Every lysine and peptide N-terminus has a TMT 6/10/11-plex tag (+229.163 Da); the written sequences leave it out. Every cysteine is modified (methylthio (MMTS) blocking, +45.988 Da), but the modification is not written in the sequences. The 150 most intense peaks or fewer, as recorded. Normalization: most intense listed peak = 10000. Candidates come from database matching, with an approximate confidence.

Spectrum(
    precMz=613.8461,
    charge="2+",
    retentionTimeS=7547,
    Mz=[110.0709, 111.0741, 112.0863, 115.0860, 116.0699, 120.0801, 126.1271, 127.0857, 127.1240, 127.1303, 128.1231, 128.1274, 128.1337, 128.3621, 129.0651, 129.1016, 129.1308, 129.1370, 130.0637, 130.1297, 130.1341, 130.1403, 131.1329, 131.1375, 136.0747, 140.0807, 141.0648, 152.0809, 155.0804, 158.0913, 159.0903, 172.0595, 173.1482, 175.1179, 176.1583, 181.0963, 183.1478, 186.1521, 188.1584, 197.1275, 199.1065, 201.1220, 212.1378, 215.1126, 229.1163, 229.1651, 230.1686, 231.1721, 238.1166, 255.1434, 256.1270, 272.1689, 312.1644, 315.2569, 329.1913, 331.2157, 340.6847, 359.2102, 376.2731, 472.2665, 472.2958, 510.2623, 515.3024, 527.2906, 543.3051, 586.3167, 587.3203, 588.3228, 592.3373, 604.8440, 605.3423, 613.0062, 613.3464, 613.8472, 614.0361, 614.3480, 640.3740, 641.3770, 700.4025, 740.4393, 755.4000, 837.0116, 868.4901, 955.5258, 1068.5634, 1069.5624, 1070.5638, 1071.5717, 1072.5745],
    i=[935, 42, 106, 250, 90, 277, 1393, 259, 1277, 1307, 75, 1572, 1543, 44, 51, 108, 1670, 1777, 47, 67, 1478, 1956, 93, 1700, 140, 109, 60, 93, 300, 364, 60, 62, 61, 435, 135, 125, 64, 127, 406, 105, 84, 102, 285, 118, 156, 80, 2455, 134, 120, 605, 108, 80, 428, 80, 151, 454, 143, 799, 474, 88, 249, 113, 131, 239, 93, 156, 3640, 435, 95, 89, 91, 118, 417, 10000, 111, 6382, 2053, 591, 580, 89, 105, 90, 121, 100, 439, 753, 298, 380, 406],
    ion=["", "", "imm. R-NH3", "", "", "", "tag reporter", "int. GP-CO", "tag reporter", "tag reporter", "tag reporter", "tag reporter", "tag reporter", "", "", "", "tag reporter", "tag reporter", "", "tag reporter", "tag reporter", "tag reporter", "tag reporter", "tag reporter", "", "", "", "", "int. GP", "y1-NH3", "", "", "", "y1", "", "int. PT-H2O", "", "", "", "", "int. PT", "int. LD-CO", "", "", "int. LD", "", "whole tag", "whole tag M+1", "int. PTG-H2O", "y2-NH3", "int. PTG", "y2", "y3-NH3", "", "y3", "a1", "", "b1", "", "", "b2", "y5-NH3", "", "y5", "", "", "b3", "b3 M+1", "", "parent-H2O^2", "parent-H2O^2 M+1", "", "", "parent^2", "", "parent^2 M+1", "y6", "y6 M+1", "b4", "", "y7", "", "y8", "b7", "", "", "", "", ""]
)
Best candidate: ELDLPTGPR, probability 99%
PTMs: only the fixed ones; Chemical formula: C51[13C]4H92N13[15N]O17; Share of listed intensity explained: 86%; Cleavages seen: 7 of 8; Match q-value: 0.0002; Source protein: Telomerase protein component 1 (Tep1, O08653); Residues: 165-173; Taxon: Rattus norvegicus

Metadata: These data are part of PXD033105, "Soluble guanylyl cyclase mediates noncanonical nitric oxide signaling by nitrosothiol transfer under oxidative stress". The study covers Mus musculus and Rattus norvegicus. Protein digestion was performed with trypsin. Spectra from Q Exactive HF.